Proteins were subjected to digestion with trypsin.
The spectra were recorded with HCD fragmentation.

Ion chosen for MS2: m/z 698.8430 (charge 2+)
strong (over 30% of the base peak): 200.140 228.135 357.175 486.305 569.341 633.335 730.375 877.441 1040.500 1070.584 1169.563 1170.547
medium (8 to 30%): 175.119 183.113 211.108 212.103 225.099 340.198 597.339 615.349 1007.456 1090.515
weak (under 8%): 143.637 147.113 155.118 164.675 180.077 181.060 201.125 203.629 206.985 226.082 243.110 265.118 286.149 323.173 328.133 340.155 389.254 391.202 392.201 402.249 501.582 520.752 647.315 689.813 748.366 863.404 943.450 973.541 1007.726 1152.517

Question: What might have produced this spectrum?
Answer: NLEYFDEPNKK (confidence 99%)

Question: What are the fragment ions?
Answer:
  147.113 y1
  200.140 a2
  211.108 b2-17
  212.103 internal PN
  228.135 b2
  340.155 b3-17
  340.198 internal PNK
  357.175 b3
  389.254 y3
  486.305 y4
  520.752 y8^2
  597.339 y5-18
  615.349 y5
  730.375 y6
  877.441 y7
  1040.500 y8
  1152.517 y9-17
  1169.563 y9

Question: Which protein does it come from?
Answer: Glycine--tRNA ligase (glyQS, Q6MNT9, Bdellovibrio bacteriovorus), residues 287 to 297.

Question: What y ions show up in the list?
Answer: y1, y3, y4, y5, y6, y7, y8 and y9.

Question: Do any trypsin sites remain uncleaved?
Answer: 1 skipped, after K10.

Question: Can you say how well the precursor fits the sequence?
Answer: theoretical_mz=698.8408; error=+3.1 ppm.